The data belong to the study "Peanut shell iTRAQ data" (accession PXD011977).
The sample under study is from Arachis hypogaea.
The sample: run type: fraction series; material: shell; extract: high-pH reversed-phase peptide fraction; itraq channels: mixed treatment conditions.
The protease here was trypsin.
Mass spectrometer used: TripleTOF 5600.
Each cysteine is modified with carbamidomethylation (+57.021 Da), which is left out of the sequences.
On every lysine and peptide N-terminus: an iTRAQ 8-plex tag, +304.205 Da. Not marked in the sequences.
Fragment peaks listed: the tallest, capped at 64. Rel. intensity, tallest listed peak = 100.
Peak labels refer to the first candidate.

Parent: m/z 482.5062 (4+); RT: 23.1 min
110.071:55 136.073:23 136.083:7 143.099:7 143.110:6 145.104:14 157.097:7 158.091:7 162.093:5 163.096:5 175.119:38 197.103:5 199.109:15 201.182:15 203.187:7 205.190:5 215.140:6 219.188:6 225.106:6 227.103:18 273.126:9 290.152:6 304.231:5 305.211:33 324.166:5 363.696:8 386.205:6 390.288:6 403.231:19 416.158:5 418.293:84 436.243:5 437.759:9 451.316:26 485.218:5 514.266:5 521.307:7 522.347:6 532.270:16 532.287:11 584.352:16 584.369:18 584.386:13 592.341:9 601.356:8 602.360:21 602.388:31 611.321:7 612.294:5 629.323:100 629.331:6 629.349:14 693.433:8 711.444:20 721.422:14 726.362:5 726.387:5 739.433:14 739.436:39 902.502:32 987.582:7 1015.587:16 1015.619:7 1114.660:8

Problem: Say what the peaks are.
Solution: y1 175.12; y3 403.23; y4 532.27; y5 629.32; y6 726.39; y6++ 363.70; b1 418.29; b3 602.39; b4 739.44; b5 902.50; b6 1015.59; b7 1114.66; b8++ 601.36; y1-NH3 158.09; y3-NH3 386.21; y4-H2O 514.27; y5-H2O 611.32; y5-NH3 612.29; b3-H2O 584.37; b4-H2O 721.42; b8-H2O++ 592.34; a4 711.44; int. PE-CO 199.11; int. PE 227.10; immonium H 110.07; immonium Y 136.07; cleaved tag 305.21

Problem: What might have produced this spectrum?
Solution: LPSHYLVSPPEIDR (confidence 0.99)

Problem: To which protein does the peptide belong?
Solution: 2,3-bisphosphoglycerate-independent phosphoglycerate mutase (Ahy_A04g018609, A0A445DE35), residues 328 to 341; it is shared, with other genes numbering 1.